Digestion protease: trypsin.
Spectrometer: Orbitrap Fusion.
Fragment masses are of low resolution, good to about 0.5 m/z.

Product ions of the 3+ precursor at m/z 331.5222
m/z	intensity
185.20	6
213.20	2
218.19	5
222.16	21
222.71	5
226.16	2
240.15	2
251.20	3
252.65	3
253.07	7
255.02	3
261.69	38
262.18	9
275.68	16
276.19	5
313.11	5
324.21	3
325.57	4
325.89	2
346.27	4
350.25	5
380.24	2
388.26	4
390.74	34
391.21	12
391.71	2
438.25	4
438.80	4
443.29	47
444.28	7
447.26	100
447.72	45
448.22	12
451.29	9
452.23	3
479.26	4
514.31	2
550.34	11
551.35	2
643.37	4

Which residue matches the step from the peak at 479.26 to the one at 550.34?
The difference is 71.08, which corresponds to alanine (A), residue mass 71.04.

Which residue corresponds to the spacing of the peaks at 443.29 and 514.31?
With a residue mass of 71.04, alanine (A) matches the gap of 71.02.

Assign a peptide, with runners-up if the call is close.
VIHEAPQAK 99%

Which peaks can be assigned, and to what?
447.26: y8++ | 443.29: y4+ | 390.74: y7++ | 222.16: y4++ | 275.68: b5++ | 550.34: b5+ | 451.29: a4+ | 444.28: y4+ 13C | 185.20: a2+ | 218.19: y2+ | 350.25: b3+ | 388.26: b7++ | 643.37: y6+ | 479.26: b4+ | 346.27: y3+ | 324.21: b6++ | 213.20: b2+ | 514.31: y5+ | 240.15: b4++ | 551.35: b5+ 13C

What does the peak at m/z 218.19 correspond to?
m/z 218.19, ion y2+, the last 2 residues (AK), charge 1+.

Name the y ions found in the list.
y2, y3, y4, y5, y6, y7 and y8.

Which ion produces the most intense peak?
That peak, m/z 447.26, is y8++: the last 8 residues (IHEAPQAK), charge 2+.